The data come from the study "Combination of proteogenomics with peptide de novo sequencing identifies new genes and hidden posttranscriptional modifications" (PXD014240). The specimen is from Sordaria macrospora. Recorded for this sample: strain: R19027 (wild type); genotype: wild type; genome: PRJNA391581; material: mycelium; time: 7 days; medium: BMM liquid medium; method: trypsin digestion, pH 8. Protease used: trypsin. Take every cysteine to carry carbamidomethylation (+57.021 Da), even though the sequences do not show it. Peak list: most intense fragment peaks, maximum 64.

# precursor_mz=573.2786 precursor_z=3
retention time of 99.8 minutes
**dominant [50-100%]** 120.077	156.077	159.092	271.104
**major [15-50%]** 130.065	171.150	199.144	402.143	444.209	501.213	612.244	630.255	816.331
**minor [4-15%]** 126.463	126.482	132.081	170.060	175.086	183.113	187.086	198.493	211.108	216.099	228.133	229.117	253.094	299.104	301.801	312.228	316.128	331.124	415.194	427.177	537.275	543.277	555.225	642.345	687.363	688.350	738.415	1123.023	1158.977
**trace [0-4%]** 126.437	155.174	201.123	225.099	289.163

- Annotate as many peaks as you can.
  159.09 imm W; 156.08 y(1); 271.10 y(2); 402.14 y(3); 630.26 y(5); 501.21 y(4); 171.15 a(2); 816.33 y(6); 612.24 y(5)-H2O; 199.14 b(2); 444.21 LNTD internal; 316.13 WE internal; 216.10 NT internal; 642.35 b(6); 253.09 y(2)-H2O; 228.13 LN internal; 229.12 DL internal; 331.12 NTD internal; 312.23 b(3); 201.12 DL-CO internal

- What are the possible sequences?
  VVLNTDLFWEVMDH
ID confidence: 0.99

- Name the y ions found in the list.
  y1, y2, y3, y4, y5 and y6.

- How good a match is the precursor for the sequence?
  The theoretical m/z is 573.2800, which gives an error of -2.4 ppm.

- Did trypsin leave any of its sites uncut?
  Zero.